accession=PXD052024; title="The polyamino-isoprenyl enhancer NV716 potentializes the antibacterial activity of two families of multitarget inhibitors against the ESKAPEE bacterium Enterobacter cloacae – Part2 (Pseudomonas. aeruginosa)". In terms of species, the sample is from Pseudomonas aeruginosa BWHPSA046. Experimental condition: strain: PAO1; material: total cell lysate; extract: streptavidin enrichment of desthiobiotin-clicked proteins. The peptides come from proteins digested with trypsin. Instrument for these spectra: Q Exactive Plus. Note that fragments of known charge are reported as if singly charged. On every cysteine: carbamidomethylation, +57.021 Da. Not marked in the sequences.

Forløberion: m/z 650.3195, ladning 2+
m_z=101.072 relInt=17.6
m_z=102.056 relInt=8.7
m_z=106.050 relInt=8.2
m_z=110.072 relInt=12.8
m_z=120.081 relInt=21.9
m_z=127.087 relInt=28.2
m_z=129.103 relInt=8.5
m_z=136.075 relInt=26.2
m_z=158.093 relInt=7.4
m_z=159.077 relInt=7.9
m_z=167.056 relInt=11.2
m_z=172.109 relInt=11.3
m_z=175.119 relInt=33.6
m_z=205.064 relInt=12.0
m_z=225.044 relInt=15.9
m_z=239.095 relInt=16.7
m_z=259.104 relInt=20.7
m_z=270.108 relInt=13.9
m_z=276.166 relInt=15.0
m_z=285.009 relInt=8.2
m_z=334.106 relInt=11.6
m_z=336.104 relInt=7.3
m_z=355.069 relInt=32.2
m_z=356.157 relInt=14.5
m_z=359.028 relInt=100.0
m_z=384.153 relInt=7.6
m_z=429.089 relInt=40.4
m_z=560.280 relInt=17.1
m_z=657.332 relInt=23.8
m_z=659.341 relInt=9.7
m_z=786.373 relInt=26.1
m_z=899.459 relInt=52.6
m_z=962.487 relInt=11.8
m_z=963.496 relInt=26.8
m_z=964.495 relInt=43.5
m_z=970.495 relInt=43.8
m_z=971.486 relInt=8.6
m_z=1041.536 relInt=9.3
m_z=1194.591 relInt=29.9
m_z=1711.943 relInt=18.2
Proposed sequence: SGNAALEYVGYR, near certain
Mods: none
Theoretical neutral mass: 1298.6255 Da
Mass error: -0.8 ppm
Explained intensity: 34%
Bond coverage: 6 of 11
Protein: DNA-directed RNA polymerase subunit beta (rpoB, Q51561)
Residues: 67-78
Organism: Pseudomonas aeruginosa
Order taken from the database: S1-N3, Y8-Y11
Interpreted peaks:
| m/z | ion |
|---|---|
| 102.056 | imm. E |
| 136.075 | imm. Y |
| 158.093 | y1-NH3 |
| 175.119 | y1 |
| 259.104 | b3 |
| 384.153 | b5-NH3 |
| 657.332 | y5 |
| 786.373 | y6 |
| 899.459 | y7 |
| 970.495 | y8 |
| 1041.536 | y9 |
| 1194.591 | y11-H2O |